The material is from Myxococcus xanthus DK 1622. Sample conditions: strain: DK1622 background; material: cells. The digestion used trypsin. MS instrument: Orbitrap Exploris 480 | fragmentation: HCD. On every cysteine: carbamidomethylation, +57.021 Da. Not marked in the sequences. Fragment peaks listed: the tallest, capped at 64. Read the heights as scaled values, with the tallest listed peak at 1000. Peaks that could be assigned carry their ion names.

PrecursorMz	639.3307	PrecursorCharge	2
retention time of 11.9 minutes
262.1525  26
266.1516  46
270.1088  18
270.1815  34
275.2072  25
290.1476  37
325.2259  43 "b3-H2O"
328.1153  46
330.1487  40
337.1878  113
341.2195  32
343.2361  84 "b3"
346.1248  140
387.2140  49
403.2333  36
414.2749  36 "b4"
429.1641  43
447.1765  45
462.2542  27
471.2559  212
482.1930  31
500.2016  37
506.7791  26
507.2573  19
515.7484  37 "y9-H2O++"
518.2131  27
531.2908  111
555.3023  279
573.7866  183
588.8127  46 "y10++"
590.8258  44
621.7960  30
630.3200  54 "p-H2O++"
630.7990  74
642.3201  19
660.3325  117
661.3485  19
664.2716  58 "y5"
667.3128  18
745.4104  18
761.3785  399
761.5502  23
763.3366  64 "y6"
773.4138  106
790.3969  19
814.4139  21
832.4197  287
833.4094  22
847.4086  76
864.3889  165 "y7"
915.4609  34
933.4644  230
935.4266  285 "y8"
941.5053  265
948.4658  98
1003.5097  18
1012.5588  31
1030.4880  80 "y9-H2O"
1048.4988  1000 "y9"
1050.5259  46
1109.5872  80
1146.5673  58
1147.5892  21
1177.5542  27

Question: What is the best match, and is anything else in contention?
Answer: TKLATVCEEAR, confident, 99%
Probably mixed in: TEDTATEQLDR, charge 2, m/z 639.79; its peaks: 290.1476 y2, 346.1248 b3, 403.2333 y3, 518.2131 b5, 531.2908 y4, 660.3325 y5, 761.3785 y6, 832.4197 y7, 933.4644 y8